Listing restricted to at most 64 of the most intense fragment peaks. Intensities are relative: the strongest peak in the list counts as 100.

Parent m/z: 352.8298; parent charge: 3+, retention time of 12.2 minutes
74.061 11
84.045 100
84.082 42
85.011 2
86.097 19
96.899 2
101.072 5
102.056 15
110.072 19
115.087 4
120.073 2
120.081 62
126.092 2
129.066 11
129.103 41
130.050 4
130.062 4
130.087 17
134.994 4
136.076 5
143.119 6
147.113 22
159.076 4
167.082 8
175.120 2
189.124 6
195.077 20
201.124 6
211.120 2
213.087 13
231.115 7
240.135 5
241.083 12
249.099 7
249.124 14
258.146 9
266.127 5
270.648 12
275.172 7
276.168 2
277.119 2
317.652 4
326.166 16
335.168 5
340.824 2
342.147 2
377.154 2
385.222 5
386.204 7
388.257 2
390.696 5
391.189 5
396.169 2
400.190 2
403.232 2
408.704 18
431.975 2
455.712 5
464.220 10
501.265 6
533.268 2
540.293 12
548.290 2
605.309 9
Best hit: EE(-18.01)FEHQQK (likely) / E(-18.01)EFEHQQK (unlikely) / EEFE(-18.01)HQQK (unlikely)
From protein: Heat shock cognate 71 kDa protein (Hspa8, P63017) | Residues: 590-597 | Organism: Mus musculus | Measured neutral mass: 1055.468 Da
Peaks accounted for for the first candidate:
* 74.061 = y1^2
* 84.045 = imm E-H2O
* 84.082 = imm K-NH3
* 101.072 = imm Q
* 102.056 = a1
* 110.072 = imm H
* 120.081 = imm F
* 129.103 = y1-H2O
* 130.087 = y1-NH3
* 147.113 = y1
* 213.087 = a2
* 241.083 = b2
* 249.124 = int. FE-CO
* 258.146 = y2-NH3
* 266.127 = int. HQ
* 270.648 = y4^2
* 275.172 = y2
* 277.119 = int. FE
* 326.166 = y5-H2O^2
* 335.168 = y5^2
* 385.222 = y3-H2O
* 386.204 = y3-NH3
* 400.190 = y6-NH3^2
* 403.232 = y3
* 408.704 = y6^2
* 455.712 = y7-NH3^2
* 464.220 = y7^2
* 540.293 = y4

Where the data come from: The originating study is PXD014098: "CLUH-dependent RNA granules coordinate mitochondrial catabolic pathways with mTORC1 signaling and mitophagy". Origin (species): Mus musculus. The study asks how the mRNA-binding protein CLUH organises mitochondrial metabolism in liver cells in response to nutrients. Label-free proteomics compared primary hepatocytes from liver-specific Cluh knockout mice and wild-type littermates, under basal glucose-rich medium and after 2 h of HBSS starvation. The sample: material: primary hepatocytes; genotype: liver-specific Cluh knockout. Cleaved with trypsin. The spectra come from Q Exactive, and fragmentation was by HCD.